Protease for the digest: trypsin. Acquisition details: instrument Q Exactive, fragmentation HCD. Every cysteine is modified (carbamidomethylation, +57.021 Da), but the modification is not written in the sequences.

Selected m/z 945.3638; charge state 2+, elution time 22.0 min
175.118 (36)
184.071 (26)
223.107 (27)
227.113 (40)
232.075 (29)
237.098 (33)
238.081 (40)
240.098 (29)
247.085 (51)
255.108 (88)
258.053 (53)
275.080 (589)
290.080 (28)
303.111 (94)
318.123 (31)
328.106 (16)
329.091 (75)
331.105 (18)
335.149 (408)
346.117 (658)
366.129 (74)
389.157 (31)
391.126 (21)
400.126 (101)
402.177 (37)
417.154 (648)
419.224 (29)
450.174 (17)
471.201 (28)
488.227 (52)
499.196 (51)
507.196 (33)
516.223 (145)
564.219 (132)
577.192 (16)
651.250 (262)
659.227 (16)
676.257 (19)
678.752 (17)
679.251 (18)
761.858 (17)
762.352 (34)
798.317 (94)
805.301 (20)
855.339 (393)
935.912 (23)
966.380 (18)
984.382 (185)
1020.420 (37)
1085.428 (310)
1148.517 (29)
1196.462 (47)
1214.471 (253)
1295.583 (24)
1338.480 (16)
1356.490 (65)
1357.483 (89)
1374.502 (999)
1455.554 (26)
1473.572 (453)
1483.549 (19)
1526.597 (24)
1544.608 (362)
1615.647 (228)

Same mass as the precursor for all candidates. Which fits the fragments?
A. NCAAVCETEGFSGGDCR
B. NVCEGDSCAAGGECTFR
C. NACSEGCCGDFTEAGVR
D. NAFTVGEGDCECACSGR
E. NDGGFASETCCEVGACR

A: NCAAVCETEGFSGGDCR.

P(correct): 99%
Ion assignments:
| m/z | ion |
|---|---|
| 175.118 | y1 |
| 335.149 | y2 |
| 450.174 | y3 |
| 507.196 | y4 |
| 564.219 | y5 |
| 651.250 | y6 |
| 798.317 | y7 |
| 855.339 | y8 |
| 984.382 | y9 |
| 1085.428 | y10 |
| 1214.471 | y11 |
| 1374.502 | y12 |
| 1473.572 | y13 |
| 1544.608 | y14 |
| 1615.647 | y15 |
| 275.080 | b2 |
| 346.117 | b3 |
| 417.154 | b4 |
| 516.223 | b5 |
| 676.257 | b6 |
| 805.301 | b7 |
| 1196.462 | y11-H2O |
| 1356.490 | y12-H2O |
| 1357.483 | y12-NH3 |
| 678.752 | y12-H2O(2+) |
| 1455.554 | y13-H2O |
| 1526.597 | y14-H2O |
| 258.053 | b2-NH3 |
| 328.106 | b3-H2O |
| 329.091 | b3-NH3 |
| 400.126 | b4-NH3 |
| 499.196 | b5-NH3 |
| 659.227 | b6-NH3 |
| 247.085 | a2 |
| 318.123 | a3 |
| 389.157 | a4 |
| 488.227 | a5 |
| 232.075 | CA internal |
| 290.080 | CE internal |
| 303.111 | CAA internal |
| 391.126 | CET internal |
| 402.177 | CAAV internal |
| 679.251 | y12-H2O(2+) M+1 |
Another precursor seems to contribute: SYDLNFKEENNDGSQK/2 at m/z 944.42, with b3 366.129, y4 419.224, y9 1020.420, y10 1148.517, y11 1295.583